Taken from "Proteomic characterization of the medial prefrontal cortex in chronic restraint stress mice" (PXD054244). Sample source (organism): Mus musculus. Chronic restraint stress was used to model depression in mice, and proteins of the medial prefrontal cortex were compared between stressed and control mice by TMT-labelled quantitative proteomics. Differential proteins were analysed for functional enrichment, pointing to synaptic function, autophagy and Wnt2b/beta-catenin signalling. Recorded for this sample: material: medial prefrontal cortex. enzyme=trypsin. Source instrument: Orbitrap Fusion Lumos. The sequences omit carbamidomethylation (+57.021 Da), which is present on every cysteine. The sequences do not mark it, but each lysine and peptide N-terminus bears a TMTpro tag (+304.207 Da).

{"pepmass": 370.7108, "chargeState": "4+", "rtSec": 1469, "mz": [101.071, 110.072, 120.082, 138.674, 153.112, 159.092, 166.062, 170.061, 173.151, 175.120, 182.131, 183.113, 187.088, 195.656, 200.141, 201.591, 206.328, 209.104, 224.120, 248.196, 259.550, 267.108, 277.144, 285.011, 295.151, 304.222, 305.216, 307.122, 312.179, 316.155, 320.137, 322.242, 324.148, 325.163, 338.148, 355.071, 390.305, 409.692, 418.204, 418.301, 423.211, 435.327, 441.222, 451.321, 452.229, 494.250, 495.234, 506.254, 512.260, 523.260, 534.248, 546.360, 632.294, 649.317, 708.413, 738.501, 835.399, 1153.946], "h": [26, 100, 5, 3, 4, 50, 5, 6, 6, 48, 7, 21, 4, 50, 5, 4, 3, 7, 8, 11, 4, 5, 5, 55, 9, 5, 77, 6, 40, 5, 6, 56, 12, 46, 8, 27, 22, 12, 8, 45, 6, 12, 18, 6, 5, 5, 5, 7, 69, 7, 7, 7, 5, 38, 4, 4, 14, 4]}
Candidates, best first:
1) IQVWHAEHR (prob. 99%)
Formula: C61[13C]7H103N19[15N]2O16; Mass error: +5.0 ppm; Matched intensity: 66%; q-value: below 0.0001; Protein: Ezrin (Ezr, P26040); Location: 172-180
Fragment assignments:
175.12	y1
312.18	y2
441.22	y3
512.26	y4
649.32	y5
325.16	y5^2
835.40	y6
418.20	y6^2
418.30	b1
546.36	b2
295.15	y2-NH3
423.21	y3-H2O
494.25	y4-H2O
495.23	y4-NH3
632.29	y5-NH3
316.16	y5-H2O^2
409.69	y6-NH3^2
390.31	a1
209.10	internal HA
267.11	internal EH
320.14	internal HAE-H2O
324.15	internal WH
338.15	internal HAE
101.07	imm. Q
110.07	imm. H
159.09	imm. W
305.22	intact tag